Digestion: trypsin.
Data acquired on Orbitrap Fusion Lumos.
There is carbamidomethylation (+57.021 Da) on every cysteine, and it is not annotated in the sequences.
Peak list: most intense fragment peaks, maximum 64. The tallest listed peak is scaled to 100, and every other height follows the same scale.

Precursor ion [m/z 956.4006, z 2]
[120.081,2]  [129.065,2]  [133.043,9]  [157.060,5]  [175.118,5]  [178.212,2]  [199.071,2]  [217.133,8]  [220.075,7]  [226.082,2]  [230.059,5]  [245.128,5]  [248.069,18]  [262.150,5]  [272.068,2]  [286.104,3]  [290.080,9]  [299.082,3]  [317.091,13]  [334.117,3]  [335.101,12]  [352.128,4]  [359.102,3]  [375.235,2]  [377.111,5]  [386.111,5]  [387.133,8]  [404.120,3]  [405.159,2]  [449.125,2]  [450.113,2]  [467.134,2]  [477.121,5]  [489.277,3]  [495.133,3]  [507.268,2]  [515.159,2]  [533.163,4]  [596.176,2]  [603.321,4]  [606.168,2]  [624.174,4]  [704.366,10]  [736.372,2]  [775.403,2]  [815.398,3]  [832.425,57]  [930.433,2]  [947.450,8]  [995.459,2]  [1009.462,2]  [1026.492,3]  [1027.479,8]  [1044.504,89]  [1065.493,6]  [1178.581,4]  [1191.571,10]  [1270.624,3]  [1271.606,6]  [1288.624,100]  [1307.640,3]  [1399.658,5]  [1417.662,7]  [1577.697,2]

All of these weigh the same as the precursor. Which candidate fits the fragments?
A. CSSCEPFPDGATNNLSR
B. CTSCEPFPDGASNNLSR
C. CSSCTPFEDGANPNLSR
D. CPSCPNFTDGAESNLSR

A, sequence CSSCEPFPDGATNNLSR.

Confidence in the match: confident, 99%
Peak labels:
120.08  imm F
129.07  internal GA
133.04  a1
175.12  y1
217.13  internal PF-CO
220.08  a2
230.06  b2-H2O
245.13  internal PF
248.07  b2
262.15  y2
272.07  internal CE-H2O
290.08  internal CE
317.09  b3-H2O
335.10  b3
359.10  internal SCE-H2O
375.24  y3
377.11  internal SCE
387.13  internal CEP
467.13  a4
477.12  b4-H2O
489.28  y4
495.13  b4
596.18  a5
603.32  y5
606.17  b5-H2O
624.17  b5
704.37  y6
775.40  y7
815.40  y8-NH3
832.43  y8
930.43  y9-NH3
947.45  y9
1026.49  y10-H2O
1027.48  y10-NH3
1044.50  y10
1191.57  y11
1270.62  y12-H2O
1271.61  y12-NH3
1288.62  y12
1399.66  y13-H2O
1417.66  y13
1577.70  y14